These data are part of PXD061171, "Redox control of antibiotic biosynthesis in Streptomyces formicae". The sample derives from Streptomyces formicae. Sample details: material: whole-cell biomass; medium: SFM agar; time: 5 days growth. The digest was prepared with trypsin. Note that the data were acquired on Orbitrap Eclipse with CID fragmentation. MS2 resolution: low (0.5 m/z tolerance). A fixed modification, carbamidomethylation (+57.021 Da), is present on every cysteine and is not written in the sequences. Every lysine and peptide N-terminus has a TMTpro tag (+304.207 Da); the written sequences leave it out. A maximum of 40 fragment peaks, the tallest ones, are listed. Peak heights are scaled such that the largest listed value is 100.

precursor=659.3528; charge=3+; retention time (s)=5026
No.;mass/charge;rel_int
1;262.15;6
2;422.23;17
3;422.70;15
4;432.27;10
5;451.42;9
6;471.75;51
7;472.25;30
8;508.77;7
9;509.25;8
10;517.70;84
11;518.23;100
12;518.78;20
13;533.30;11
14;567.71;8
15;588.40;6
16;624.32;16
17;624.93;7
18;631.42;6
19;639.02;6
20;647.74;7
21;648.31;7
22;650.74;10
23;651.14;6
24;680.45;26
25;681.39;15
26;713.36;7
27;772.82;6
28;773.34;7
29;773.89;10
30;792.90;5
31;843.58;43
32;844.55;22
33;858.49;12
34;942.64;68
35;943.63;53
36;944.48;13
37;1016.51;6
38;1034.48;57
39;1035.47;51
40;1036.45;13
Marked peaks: [(262.15, "y2 +SR"), (432.27, "y4 +GI"), (533.30, "y5 +T"), (1034.48, "y10"), (518.23, "y10^2+"), (567.71, "y11^2+ +V"), (680.45, "b3 +YLV"), (843.58, "b4 +Y"), (422.23, "b4^2+"), (942.64, "b5 +V"), (471.75, "b5^2+"), (772.82, "b11^2+"), (1016.51, "y10-H2O"), (508.77, "y10-H2O^2+"), (713.36, "b10-H2O^2+"), (681.39, "b3 M+1"), (844.55, "b4 M+1")]
Top candidate: YLVYVPEGSMTGISR
Confidence in the match: highly likely, 90%
PTMs: only the fixed ones; Elemental formula: C83[13C]7H143N19[15N]2O26S; Share of listed intensity explained: 53%; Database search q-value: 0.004; Neutral mass: 1975.037 Da